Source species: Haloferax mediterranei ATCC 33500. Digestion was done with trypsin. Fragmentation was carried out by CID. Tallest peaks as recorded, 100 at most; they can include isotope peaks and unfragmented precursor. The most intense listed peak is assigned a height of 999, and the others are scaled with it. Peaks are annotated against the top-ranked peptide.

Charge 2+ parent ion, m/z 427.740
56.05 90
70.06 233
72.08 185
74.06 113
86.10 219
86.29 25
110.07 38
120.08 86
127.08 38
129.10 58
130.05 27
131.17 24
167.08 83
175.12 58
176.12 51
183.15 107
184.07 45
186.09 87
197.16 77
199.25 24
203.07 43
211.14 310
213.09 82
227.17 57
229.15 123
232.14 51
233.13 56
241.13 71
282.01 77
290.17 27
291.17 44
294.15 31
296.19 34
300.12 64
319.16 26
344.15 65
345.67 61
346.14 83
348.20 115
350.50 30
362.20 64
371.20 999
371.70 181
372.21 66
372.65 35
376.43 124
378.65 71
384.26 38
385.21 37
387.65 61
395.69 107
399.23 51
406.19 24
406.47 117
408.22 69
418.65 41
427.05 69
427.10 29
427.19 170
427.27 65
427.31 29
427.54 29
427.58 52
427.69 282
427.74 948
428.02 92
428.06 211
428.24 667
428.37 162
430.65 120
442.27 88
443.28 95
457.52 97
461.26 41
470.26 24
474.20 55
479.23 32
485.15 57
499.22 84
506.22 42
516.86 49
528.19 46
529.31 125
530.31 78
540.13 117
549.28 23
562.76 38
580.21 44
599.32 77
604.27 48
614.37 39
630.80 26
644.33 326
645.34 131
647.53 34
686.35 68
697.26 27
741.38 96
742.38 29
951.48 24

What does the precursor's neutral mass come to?
853.465 Da [(m/z − 1.00728) × 2].

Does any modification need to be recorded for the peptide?
Modifications to report: none.

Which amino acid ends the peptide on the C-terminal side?
Arginine, i.e. R.

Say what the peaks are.
175.12	y1 +R
232.14	y2 +G
442.27	y4 +PL
529.31	y5 +S
644.33	y6 +D
741.38	y7 +P
371.20	y7 2+
211.14	b2 +LP
362.20	y7-H2O 2+
183.15	a2
427.74	parent 2+
70.06	immonium P
86.10	immonium L/I
371.70	y7 2+ isotope
428.24	parent 2+ isotope
530.31	y5 isotope
645.34	y6 isotope

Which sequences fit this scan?
LPDSPLGR [secure]

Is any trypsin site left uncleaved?
Missed sites: 0.